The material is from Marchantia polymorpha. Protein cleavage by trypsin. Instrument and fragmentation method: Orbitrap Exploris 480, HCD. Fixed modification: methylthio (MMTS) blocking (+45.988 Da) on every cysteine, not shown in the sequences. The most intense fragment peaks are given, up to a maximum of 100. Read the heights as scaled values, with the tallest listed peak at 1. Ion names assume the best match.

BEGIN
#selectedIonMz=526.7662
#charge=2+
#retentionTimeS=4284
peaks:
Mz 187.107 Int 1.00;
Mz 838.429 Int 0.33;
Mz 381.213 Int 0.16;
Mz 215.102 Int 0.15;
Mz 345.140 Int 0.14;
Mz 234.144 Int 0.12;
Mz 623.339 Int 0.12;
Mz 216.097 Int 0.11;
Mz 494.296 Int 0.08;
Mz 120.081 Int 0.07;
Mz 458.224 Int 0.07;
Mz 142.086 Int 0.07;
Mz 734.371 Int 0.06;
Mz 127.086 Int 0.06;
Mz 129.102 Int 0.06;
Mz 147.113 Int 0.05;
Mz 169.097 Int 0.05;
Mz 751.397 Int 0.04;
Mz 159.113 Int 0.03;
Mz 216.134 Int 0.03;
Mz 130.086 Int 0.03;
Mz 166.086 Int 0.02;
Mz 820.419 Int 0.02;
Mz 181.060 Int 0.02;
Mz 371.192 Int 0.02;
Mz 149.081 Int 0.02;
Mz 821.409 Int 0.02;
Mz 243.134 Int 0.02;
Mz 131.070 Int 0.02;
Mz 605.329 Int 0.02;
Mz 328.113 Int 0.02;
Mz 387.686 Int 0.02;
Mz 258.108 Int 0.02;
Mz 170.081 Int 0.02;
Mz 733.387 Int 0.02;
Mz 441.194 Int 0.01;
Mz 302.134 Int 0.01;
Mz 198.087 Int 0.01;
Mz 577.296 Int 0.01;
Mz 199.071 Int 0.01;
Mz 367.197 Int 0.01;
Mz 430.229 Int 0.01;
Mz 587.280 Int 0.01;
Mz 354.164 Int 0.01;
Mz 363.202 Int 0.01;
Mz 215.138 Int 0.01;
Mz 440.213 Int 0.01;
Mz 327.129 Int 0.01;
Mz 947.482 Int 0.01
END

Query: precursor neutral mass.
Neutral mass = 2 × (m/z − 1.00728) = 1051.518 Da.

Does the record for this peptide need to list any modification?
The answer is no.

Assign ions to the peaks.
[(187.107, "a2"), (838.429, "y7"), (381.213, "y3"), (215.102, "b2"), (345.140, "int. SQE"), (234.144, "y2"), (623.339, "y5"), (216.097, "int. SQ"), (494.296, "y4"), (120.081, "Imm-F"), (458.224, "int. SQEL"), (734.371, "y6-NH3"), (129.102, "y1-H2O"), (147.113, "y1"), (751.397, "y6"), (216.134, "y2-H2O"), (130.086, "y1-NH3"), (820.419, "y7-H2O"), (371.192, "int. QEL"), (821.409, "y7-NH3"), (243.134, "int. EL"), (605.329, "y5-H2O"), (258.108, "int. QE"), (733.387, "y6-H2O"), (302.134, "b3"), (198.087, "int. SQ-H2O"), (367.197, "y6-H2O++"), (363.202, "y3-H2O"), (215.138, "int. EL-CO"), (327.129, "int. SQE-H2O")]

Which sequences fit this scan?
DVSQELFSK (confidence 99%)

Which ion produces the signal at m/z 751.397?
Ion y6 is the peak at m/z 751.397: the last 6 residues (QELFSK), charge 1+.

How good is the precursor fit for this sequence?
Error in ppm: -0.7 (calculated m/z 526.7666).

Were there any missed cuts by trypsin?
No missed cleavages.

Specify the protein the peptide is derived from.
MSP domain-containing protein (AXG93_3005s1240, A0A176WLE5), residues 103 to 111.